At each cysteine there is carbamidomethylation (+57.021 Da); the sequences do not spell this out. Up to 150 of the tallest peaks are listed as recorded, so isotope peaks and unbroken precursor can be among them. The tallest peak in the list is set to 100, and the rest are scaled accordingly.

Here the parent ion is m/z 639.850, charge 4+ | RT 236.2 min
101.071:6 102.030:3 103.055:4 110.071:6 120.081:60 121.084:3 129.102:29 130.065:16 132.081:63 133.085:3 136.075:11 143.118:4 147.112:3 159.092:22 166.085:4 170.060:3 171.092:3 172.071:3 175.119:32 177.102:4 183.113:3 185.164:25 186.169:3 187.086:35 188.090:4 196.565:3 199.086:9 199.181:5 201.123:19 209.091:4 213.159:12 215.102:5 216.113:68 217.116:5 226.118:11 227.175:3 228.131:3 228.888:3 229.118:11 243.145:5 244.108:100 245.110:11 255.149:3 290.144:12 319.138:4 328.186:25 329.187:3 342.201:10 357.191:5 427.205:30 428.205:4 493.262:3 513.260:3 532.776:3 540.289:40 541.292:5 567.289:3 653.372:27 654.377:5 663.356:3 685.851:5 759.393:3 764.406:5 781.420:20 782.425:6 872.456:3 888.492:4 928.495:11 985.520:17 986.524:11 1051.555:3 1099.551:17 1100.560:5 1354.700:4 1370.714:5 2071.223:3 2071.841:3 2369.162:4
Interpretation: GWLVDLINKFGTLNGFQILHDR [50%]; alternatively GWLVDLLNKFGTLNGFQILHDR [50%]
Neutral mass: 2555.371 Da
Matched peaks (best match):
175.119  y1
290.144  y2
427.205  y3
540.289  y4
653.372  y5
781.420  y6
928.495  y7
985.520  y8
493.262  y8 2+
1099.551  y9
1370.714  y12
685.851  y12 2+
759.393  y13 2+
244.108  b2
357.191  b3
764.406  y6-NH3
216.113  a2
172.071  int. NG
185.164  int. LV-CO
199.181  int. LI-CO
201.123  int. DL-CO
213.159  int. LV
215.102  int. VD
227.175  int. LI
228.131  int. IN
229.118  int. DL
243.145  int. NK
319.138  int. NGF
328.186  int. LVD
342.201  int. DLI
101.071  imm(Q)
110.071  imm(H)
120.081  imm(F)
159.092  imm(W)
121.084  imm(F) isotope
186.169  int. LV-CO isotope
217.116  a2 isotope
245.110  b2 isotope
329.187  int. LVD isotope
428.205  y3 isotope
541.292  y4 isotope
654.377  y5 isotope
782.425  y6 isotope
986.524  y8 isotope
1100.560  y9 isotope

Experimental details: Species sampled: Homo sapiens. Protein cleavage by trypsin. These are HCD spectra.